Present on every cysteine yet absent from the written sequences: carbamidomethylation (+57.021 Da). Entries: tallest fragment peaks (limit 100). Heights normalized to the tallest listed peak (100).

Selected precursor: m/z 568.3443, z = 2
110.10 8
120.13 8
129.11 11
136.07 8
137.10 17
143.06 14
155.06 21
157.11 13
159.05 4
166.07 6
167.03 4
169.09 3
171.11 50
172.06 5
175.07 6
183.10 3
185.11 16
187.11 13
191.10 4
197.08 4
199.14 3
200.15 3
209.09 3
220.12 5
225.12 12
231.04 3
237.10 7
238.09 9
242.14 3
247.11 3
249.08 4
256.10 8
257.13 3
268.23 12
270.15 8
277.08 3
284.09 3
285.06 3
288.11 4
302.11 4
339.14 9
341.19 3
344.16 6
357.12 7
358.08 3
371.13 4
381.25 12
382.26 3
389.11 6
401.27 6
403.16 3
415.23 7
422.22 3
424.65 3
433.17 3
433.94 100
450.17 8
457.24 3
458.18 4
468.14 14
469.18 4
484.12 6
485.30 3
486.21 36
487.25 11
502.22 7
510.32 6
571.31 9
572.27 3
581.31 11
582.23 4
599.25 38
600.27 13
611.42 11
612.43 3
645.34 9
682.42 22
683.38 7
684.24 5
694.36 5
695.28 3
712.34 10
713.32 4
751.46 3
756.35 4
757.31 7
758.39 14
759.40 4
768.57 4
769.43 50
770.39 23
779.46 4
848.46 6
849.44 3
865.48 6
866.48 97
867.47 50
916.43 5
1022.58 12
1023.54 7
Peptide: IGVPSATEIIK(+8.01) (prob. 99%)
Molecular formula: C45[13C]6H90N10[15N]2O16 | Precursor mass error: +0.1 ppm | Share of listed intensity explained: 52% | Bond coverage: 10 of 10 | Species: Homo sapiens | Order not fixed by the main ion series: none
Peak identities:
* 137.10 = y1-H2O
* 143.06 = a2
* 155.06 = y1
* 171.11 = b2
* 242.14 = a3
* 268.23 = y2
* 270.15 = b3
* 339.14 = a4
* 381.25 = y3
* 382.26 = y3 13C
* 433.94 = y8 2+
* 510.32 = y4
* 611.42 = y5
* 612.43 = y5 13C
* 682.42 = y6
* 683.38 = y6 13C
* 751.46 = y7-H2O
* 769.43 = y7
* 770.39 = y7 13C
* 848.46 = y8-H2O
* 866.48 = y8
* 867.47 = y8 13C
* 1022.58 = y10
* 1023.54 = y10 13C

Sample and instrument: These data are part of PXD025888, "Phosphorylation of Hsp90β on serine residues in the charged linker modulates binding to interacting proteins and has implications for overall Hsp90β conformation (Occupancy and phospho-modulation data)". The sample derives from Homo sapiens. MS/MS acquired on Orbitrap Fusion. Fragment masses are of low resolution, good to about 0.5 m/z.